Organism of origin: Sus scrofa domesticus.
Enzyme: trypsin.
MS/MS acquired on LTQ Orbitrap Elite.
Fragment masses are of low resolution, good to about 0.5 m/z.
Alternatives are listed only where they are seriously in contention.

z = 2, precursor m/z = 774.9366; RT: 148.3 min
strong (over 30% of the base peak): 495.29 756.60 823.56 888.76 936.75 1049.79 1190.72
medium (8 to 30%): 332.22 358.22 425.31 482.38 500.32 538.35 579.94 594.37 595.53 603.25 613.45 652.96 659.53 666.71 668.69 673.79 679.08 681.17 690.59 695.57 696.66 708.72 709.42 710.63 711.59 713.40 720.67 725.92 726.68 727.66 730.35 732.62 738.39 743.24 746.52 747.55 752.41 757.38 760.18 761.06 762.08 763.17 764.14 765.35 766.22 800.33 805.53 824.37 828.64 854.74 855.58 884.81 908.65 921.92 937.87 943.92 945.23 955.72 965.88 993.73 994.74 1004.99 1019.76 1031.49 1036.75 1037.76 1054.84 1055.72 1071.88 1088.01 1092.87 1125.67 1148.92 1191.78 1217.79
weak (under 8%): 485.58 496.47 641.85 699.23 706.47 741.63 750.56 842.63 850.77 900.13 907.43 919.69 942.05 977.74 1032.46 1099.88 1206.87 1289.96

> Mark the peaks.
332.22	y3 +NAK
495.29	y4 +Y
594.37	y5 +V
695.57	y6 +T
823.56	y7 +Q
936.75	y8 +I
1049.79	y9 +L
1148.92	y10 +V
500.32	b5
613.45	b6 +L
726.68	b7 +I
854.74	b8 +Q
955.72	b9 +T
1054.84	b10 +V
1217.79	b11 +Y
919.69	y8-NH3
482.38	b5-H2O
1036.75	b10-H2O
496.47	y4 isotope
696.66	y6 isotope
727.66	b7 isotope
824.37	y7 isotope
937.87	y8 isotope
1055.72	b10 isotope

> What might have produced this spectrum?
SLEAVLIQTVYNAK
Reliability: 99%

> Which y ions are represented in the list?
y3, y4, y5, y6, y7, y8, y9 and y10.

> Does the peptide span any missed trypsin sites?
None present.